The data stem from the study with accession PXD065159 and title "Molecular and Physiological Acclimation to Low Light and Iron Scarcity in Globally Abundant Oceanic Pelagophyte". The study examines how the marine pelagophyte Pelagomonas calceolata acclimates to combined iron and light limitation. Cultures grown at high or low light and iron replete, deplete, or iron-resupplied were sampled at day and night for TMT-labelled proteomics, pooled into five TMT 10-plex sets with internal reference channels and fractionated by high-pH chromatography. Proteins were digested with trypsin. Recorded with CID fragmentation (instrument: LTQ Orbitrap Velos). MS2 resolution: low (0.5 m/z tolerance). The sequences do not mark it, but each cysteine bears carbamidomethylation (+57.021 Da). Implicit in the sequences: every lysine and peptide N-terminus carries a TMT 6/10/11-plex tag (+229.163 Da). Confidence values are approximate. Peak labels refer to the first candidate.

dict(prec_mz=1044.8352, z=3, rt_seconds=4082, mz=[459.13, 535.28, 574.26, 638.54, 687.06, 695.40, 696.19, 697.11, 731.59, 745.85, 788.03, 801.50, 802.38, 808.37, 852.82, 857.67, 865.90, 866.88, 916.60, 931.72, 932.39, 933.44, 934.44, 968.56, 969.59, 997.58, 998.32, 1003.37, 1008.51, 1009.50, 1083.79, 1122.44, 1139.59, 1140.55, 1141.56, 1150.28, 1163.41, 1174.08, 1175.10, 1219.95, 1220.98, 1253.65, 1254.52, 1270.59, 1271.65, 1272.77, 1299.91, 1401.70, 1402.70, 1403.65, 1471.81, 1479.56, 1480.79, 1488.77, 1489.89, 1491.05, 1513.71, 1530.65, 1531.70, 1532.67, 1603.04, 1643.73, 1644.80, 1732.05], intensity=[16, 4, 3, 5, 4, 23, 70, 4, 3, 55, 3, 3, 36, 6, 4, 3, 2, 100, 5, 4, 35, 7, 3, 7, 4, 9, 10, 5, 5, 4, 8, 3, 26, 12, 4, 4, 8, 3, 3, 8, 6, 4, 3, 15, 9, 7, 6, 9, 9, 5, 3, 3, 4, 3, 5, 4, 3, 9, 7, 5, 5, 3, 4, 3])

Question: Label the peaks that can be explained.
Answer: [(535.28, "y4"), (695.40, "y5"), (808.37, "y6"), (968.56, "y7"), (1139.59, "y9"), (1270.59, "y10"), (1401.70, "y11"), (1530.65, "y12"), (1643.73, "y13"), (916.60, "b4"), (459.13, "b4^2+"), (638.54, "b7^2+"), (696.19, "b8^2+"), (1489.89, "b9"), (745.85, "b9^2+"), (1603.04, "b10"), (802.38, "b10^2+"), (1732.05, "b11"), (866.88, "b11^2+"), (932.39, "b12^2+"), (997.58, "b13^2+"), (1163.41, "b16^2+"), (1219.95, "b17^2+"), (1299.91, "b18^2+"), (1008.51, "y8-NH3"), (1253.65, "y10-NH3"), (1513.71, "y12-NH3"), (857.67, "b11-H2O^2+"), (969.59, "y7 isotope"), (1140.55, "y9 isotope"), (1254.52, "y10-NH3 isotope"), (1271.65, "y10 isotope"), (1402.70, "y11 isotope"), (1491.05, "b9 isotope"), (1531.70, "y12 isotope")]

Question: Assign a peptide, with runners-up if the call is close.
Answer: {"LKTDTEEDVIEMMNGCICCTVR": 0.99}